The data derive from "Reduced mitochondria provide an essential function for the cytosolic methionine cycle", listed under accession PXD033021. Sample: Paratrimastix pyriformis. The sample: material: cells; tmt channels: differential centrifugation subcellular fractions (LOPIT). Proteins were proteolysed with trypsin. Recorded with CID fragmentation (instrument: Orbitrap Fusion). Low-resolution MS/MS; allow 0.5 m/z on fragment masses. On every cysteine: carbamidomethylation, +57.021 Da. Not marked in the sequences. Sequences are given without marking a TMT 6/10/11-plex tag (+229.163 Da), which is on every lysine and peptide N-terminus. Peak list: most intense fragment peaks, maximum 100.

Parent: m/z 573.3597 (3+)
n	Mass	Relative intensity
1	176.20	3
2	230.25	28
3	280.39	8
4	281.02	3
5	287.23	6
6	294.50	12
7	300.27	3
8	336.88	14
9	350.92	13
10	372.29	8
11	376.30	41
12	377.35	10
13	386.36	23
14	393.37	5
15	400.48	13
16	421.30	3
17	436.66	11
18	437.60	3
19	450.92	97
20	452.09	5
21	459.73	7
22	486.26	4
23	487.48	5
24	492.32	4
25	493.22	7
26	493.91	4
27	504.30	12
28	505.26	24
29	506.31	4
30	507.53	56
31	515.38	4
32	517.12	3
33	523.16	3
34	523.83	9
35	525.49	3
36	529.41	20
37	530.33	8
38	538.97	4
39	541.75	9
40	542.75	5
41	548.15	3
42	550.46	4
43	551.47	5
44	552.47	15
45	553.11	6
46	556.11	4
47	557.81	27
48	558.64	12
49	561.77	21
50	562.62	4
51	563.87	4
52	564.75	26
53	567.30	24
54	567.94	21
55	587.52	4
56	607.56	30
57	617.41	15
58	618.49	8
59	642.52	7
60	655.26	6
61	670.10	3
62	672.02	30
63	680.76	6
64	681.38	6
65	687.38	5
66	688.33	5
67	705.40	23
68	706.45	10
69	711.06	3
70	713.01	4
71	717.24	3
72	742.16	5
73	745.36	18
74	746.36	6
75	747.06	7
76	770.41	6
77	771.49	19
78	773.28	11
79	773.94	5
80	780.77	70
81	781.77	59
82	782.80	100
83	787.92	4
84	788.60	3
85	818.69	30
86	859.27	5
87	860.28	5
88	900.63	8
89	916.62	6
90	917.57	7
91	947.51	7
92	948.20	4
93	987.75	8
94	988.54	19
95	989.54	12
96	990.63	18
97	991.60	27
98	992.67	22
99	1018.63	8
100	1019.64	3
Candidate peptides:
1) KIAELEAEK	0.99
Mods: only the fixed ones
Molecular formula: C69[13C]12H139N14[15N]3O22
Calculated mass: 1717.0594 Da
Error: -1.3 ppm
Backbone bonds with an ion: 7 of 8
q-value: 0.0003
From protein: rRNA-processing protein EFG1 (PAPYR_4074, A0ABQ8URK5)
Measured neutral mass: 1717.057 Da
Residues the ladder does not order: E6-A7
What each peak is: {"376.30": "y_1", "505.26": "y_2", "705.40": "y_4", "947.51": "y_6", "1018.63": "y_7", "587.52": "b_1", "294.50": "b_1 2+", "350.92": "b_2 2+", "771.49": "b_3", "386.36": "b_3 2+", "900.63": "b_4", "450.92": "b_4 2+", "507.53": "b_5 2+", "607.56": "b_7 2+", "672.02": "b_8 2+", "377.35": "y_1 M+1", "506.31": "y_2 M+1", "706.45": "y_4 M+1", "1019.64": "y_7 M+1"}